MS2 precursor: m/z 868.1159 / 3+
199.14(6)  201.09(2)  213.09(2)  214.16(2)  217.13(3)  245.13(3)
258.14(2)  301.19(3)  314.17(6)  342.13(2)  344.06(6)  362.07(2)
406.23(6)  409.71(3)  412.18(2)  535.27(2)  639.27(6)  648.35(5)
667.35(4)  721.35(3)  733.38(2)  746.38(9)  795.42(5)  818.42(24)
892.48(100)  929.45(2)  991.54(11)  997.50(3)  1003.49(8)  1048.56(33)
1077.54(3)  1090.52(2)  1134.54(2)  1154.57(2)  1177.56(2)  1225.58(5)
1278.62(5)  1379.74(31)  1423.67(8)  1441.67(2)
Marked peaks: [(892.48, "y(8)"), (1048.56, "y(10)"), (991.54, "y(9)"), (1423.67, "b(13)-H2O"), (199.14, "b(2)"), (314.17, "b(3)"), (406.23, "y(4)"), (648.35, "y(6)"), (795.42, "y(7)"), (217.13, "int. PF-CO"), (301.19, "int. TAK"), (721.35, "b(13)++"), (245.13, "int. PF"), (1441.67, "b(13)"), (1090.52, "b(20)-NH3++"), (1154.57, "b(10)"), (258.14, "int. KE"), (535.27, "y(5)"), (201.09, "int. AE")]
Shortlist: {"VVDFTTAKEYAESLGVPFLETSAK": "90%"}
Modified residues: none
Theoretical neutral mass: 2601.3214 Da
Mass error: +1.7 ppm
Share of listed intensity explained: 62%
Backbone bonds with an ion: 11 of 23
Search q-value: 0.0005
Taxon: Nematostella vectensis
Order not fixed by the main ion series: F4-Y10, A11-S13, T21-K24

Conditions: Sample source (organism): Nematostella vectensis. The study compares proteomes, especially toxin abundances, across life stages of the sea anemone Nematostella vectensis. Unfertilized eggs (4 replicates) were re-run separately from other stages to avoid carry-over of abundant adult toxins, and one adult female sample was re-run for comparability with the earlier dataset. Protease used: trypsin. MS instrument: Q Exactive. Peaks come from MaxQuant's processed lists, in which most multiply charged fragments are given as 1+.